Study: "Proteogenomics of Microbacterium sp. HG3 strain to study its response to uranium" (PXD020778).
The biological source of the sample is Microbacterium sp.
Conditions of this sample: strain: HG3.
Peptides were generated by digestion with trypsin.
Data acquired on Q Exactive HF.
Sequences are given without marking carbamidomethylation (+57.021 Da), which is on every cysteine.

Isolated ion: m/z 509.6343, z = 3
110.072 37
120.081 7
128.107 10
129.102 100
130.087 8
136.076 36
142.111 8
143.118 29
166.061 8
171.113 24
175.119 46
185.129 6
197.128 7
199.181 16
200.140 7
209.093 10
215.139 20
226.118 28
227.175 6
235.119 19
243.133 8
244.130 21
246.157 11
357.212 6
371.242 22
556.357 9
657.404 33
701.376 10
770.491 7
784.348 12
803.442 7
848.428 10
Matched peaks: y1 at 175.119; y3 at 371.242; y5 at 556.357; y6 at 657.404; y7 at 770.491; b2 at 244.130; b3 at 357.212; b2-H2O at 226.118
Candidate sequences: {"DKILESALTGKPVR": "50%", "DKILESAITGKPVR": "50%"}
The sequence fits with Ile and with Leu.
Precursor neutral mass: 1525.881 Da